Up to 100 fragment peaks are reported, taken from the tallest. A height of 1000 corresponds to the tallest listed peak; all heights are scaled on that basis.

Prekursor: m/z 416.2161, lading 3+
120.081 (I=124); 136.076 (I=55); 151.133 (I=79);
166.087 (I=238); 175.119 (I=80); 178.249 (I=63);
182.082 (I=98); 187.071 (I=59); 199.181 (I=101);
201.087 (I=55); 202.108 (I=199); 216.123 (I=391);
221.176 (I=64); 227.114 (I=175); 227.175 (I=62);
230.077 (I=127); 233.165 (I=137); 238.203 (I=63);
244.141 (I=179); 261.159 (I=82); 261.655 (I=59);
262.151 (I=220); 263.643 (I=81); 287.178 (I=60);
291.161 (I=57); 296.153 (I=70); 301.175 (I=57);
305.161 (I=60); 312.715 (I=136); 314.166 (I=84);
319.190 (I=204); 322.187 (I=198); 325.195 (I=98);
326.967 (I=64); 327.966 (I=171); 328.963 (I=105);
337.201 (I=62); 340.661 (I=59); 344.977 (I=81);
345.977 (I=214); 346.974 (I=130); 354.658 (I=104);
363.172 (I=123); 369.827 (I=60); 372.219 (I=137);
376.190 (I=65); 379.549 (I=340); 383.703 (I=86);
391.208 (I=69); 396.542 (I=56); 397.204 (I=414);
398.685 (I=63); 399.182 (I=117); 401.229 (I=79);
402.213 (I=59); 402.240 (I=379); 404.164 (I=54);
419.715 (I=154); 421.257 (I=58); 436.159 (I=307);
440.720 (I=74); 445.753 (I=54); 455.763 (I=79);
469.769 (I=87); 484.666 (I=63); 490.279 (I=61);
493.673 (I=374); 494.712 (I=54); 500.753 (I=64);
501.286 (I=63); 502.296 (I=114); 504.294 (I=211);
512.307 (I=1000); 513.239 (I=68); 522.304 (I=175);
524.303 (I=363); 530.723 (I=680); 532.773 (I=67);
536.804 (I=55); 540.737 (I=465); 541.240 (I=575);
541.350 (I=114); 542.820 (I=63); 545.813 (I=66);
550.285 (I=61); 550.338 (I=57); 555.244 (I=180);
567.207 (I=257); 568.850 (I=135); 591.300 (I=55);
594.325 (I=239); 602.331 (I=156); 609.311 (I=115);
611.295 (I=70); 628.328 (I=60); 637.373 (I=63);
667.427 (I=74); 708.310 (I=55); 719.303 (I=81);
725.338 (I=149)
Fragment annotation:
m/z 166.087: y(1)+ +F
m/z 322.187: y(2)+ +R
m/z 522.304: y(4)+ +IS
m/z 261.655: y(4)++
m/z 391.208: b(3)+ +ARY
m/z 611.295: b(5)+ +YG
m/z 725.338: b(6)+ +N
m/z 363.172: b(6)++
m/z 419.715: b(7)++ +I
m/z 305.161: y(2)-NH3+
m/z 504.294: y(4)-H2O+
m/z 708.310: b(6)-NH3+
m/z 354.658: b(6)-NH3++
m/z 532.773: b(9)-NH3++
m/z 120.081: imm(F)
m/z 136.076: imm(Y)
Suggested sequence: ARYYGNISRF
P(correct): 90%
Theoretical neutral mass: 1245.6255 Da | Intensity explained: 13% | Bonds covered: 6 of 9 | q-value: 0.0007

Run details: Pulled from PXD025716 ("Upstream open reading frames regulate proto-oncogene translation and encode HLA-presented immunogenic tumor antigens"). The sample originates from Homo sapiens. Conditions of this sample: material: CD34-enriched hematopoietic progenitor cells from mobilized blood; clinical group: benign (no hematological malignancy); extract: HLA class I peptides (W6/32 immunoaffinity); method: nano-LC-MS/MS, Orbitrap Fusion Lumos, CID, positive. Enzyme: none (no digestion step). Precursor fragmentation: CID.